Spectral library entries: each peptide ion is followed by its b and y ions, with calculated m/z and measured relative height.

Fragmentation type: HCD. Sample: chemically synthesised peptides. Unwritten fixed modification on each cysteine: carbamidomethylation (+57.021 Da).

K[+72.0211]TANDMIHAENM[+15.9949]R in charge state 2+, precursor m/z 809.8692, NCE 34
(175.1190, 17%) [y1]
(302.1711, 44%) [b2]
(322.1544, 5%) [y2]
(373.2082, 25%) [b3]
(387.1716, 13%) [y6++]
(436.1973, 18%) [y3]
(443.7136, 2%) [y7++]
(487.2511, 11%) [b4]
(509.2339, 3%) [y8++]
(565.2399, 22%) [y4]
(566.7473, 4%) [y9++]
(592.2742, 3%) [b10++]
(602.2780, 31%) [b5]
(623.7688, 7%) [y10++]
(636.2770, 50%) [y5]
(649.2957, 2%) [b11++]
(659.2874, 15%) [y11++]
(709.8112, 11%) [y12++]
(733.3185, 12%) [b6]
(773.3359, 100%) [y6]
(846.4026, 7%) [b7]
(886.4200, 30%) [y7]
(983.4615, 17%) [b8]
(1017.4604, 26%) [y8]
(1054.4987, 8%) [b9]
(1132.4874, 17%) [y9]
(1183.5413, 30%) [b10]
(1246.5303, 16%) [y10]
(1317.5674, 28%) [y11]
(1418.6151, 9%) [y12]

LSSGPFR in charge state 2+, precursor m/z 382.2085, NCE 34
(175.1190, 46%) [y1]
(201.1234, 12%) [b2]
(238.6344, 1%) [y4++]
(282.1505, 1%) [y5++]
(322.1874, 6%) [y2]
(419.2401, 18%) [y3]
(476.2616, 31%) [y4]
(563.2936, 92%) [y5]
(650.3256, 100%) [y6]

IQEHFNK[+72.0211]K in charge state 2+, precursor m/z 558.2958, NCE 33
(147.1128, 27%) [y1]
(242.1499, 60%) [b2]
(347.2289, 31%) [y2]
(371.1925, 13%) [b3]
(373.2032, 27%) [y5++]
(437.7245, 14%) [y6++]
(461.2718, 44%) [y3]
(501.7538, 26%) [y7++]
(508.2514, 12%) [b4]
(608.3402, 64%) [y4]
(655.3198, 10%) [b5]
(745.3992, 67%) [y5]
(769.3628, 16%) [b6]
(874.4418, 100%) [y6]
(969.4789, 15%) [b7]
(1002.5003, 22%) [y7]

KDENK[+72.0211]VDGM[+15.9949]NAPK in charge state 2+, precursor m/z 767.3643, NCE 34
(147.1128, 15%) [y1]
(244.1292, 18%) [b2]
(244.1656, 100%) [y2]
(315.2027, 17%) [y3]
(847.3978, 15%) [y8]

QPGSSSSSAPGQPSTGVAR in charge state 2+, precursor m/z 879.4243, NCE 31
(175.1190, 13%) [y1]
(226.1186, 1%) [b2]
(246.1561, 1%) [y2]
(283.1401, 1%) [b3]
(370.1721, 1%) [b4]
(402.2459, 1%) [y4]
(457.2041, 1%) [b5]
(485.2592, 1%) [y10++]
(503.2936, 1%) [y5]
(544.2361, 1%) [b6]
(590.3256, 1%) [y6]
(687.3784, 3%) [y7]
(718.3002, 1%) [b8]
(738.3578, 1%) [y16++]
(815.3950, 100%) [y18++]
(872.4584, 1%) [y9]
(969.5112, 5%) [y10]
(1040.5483, 1%) [y11]
(1071.4701, 1%) [b12]
(1127.5803, 1%) [y12]
(1214.6124, 1%) [y13]
(1301.6444, 1%) [y14]
(1388.6764, 1%) [y15]
(1532.7300, 1%) [y17]